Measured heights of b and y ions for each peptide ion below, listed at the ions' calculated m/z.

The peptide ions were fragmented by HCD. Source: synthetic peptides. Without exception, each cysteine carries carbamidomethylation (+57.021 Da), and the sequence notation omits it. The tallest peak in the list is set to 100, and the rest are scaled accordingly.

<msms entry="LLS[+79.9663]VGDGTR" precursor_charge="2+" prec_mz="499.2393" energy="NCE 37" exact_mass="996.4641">
<productMz>175.119 227.175 276.167 333.188 394.174 448.215 505.237 604.305 771.303</productMz>
<i>18 17 2 96 4 11 100 38 8</i>
<annotation>"y1" "b2" "y2" "y3" "b3" "y4" "y5" "y6" "y7"</annotation>
</msms>

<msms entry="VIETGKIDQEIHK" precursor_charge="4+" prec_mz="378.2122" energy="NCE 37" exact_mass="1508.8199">
<productMz>147.113 199.132 213.160 284.172 397.256 441.738 505.785 526.298 534.296 584.820 654.357 769.384 882.468 1010.563 1067.584</productMz>
<i>31 2 10 100 23 3 5 13 7 3 12 34 27 2 3</i>
<annotation>"y1" "y3(2+)" "b2" "y2" "y3" "y7(2+)" "y8(2+)" "y4" "y9(2+)" "y10(2+)" "y5" "y6" "y7" "y8" "y9"</annotation>
</msms>

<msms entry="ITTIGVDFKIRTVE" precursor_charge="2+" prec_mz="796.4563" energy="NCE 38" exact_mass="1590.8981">
<productMz>148.060 215.139 316.187 446.766 504.278 553.814 582.325 617.362 638.867 689.390 745.457 892.525 1007.552 1106.620 1163.642 1276.726 1377.774 1478.821</productMz>
<i>27 34 6 4 27 3 16 27 4 4 21 71 56 19 100 22 19 4</i>
<annotation>"y1" "b2" "b3" "y7(2+)" "y4" "y9(2+)" "y10(2+)" "y5" "y11(2+)" "y12(2+)" "y6" "y7" "y8" "y9" "y10" "y11" "y12" "y13"</annotation>
</msms>

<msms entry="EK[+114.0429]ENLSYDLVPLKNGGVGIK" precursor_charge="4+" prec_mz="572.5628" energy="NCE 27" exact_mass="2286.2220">
<productMz>147.113 159.113 317.218 364.682 372.188 386.737 408.198 443.279 491.621 491.806 501.230 520.631 530.330 541.340 547.243 597.882 603.786 615.273 644.373 653.320 655.396 728.357 736.927 758.388 772.468 780.443 815.389 836.985 885.552 894.007 958.528 982.604 1081.673 1093.480 1206.564</productMz>
<i>4 2 2 3 4 2 5 2 8 100 2 2 2 27 3 22 1 11 8 1 76 18 92 2 10 47 11 1 3 2 1 41 1 5 2</i>
<annotation>"y1" "y3(2+)" "y3" "b5(2+)" "b2" "y8(2+)" "b6(2+)" "y9(2+)" "y14(3+)" "y10(2+)" "b3" "y15(3+)" "y6" "y11(2+)" "b8(2+)" "y12(2+)" "b9(2+)" "b4" "y7" "b10(2+)" "y13(2+)" "b5" "y14(2+)" "b12(2+)" "y8" "y15(2+)" "b6" "y16(2+)" "y9" "y17(2+)" "y18(2+)" "y10" "y11" "b8" "b9"</annotation>
</msms>

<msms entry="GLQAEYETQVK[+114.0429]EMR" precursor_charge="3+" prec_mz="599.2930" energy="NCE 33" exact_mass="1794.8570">
<productMz>171.113 175.119 299.171 306.159 339.174 370.208 388.708 435.202 499.251 503.261 567.782 649.314 662.314 677.340 713.835 749.354 776.408 904.467 1005.515 1134.557 1297.620 1426.663</productMz>
<i>32 18 23 34 5 6 10 41 2 14 6 15 2 100 4 9 77 39 81 40 22 7</i>
<annotation>"b2" "y1" "b3" "y2" "y4(2+)" "b4" "y5(2+)" "y3" "b5" "y7(2+)" "y8(2+)" "y9(2+)" "b6" "y4" "y10(2+)" "y11(2+)" "y5" "y6" "y7" "y8" "y9" "y10"</annotation>
</msms>

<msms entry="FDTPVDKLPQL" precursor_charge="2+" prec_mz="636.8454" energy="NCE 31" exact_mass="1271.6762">
<productMz>132.102 260.160 263.103 357.213 364.150 455.274 470.297 505.798 507.269 560.271 571.298 598.392 675.298 713.419 812.488 909.540 916.477 1010.588 1013.530 1141.589</productMz>
<i>23 13 100 81 22 73 12 23 3 2 4 6 3 23 15 37 21 4 3 4</i>
<annotation>"y1" "y2" "b2" "y3" "b3" "y8(2+)" "y4" "y9(2+)" "b9(2+)" "b5" "b10(2+)" "y5" "b6" "y6" "y7" "y8" "b8" "y9" "b9" "b10"</annotation>
</msms>

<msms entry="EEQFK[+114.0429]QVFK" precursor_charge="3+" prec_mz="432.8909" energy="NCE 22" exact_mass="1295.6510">
<productMz>147.113 197.128 259.092 261.158 294.181 382.227 387.151 388.682 393.250 452.712 455.761 519.790 521.308 534.219 584.311 763.446 776.357 904.416</productMz>
<i>32 2 6 7 75 100 7 5 63 2 78 10 93 4 2 2 3 1</i>
<annotation>"y1" "y3(2+)" "b2" "y4(2+)" "y2" "y5(2+)" "b3" "b5(2+)" "y3" "b6(2+)" "y6(2+)" "y7(2+)" "y4" "b4" "y8(2+)" "y5" "b5" "b6"</annotation>
</msms>

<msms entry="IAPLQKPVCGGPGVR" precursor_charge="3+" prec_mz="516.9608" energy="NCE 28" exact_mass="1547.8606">
<productMz>185.128 214.634 351.671 428.262 449.732 513.779 542.305 577.809 634.351 682.877 702.335 718.396 898.456 1026.551</productMz>
<i>20 3 5 8 8 20 15 33 40 100 12 12 60 8</i>
<annotation>"b2" "y4(2+)" "y7(2+)" "y4" "y9(2+)" "y10(2+)" "y6" "y11(2+)" "y12(2+)" "y13(2+)" "y7" "y14(2+)" "y9" "y10"</annotation>
</msms>

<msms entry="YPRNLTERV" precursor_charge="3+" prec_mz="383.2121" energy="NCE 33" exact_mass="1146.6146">
<productMz>118.086 274.187 309.184 403.230 417.224 444.257 492.783 504.278 531.267 617.362 644.352 731.405</productMz>
<i>1 8 1 14 3 18 100 21 8 4 1 10</i>
<annotation>"y1" "y2" "y5(2+)" "y3" "b3" "y7(2+)" "y8(2+)" "y4" "b4" "y5" "b5" "y6"</annotation>
</msms>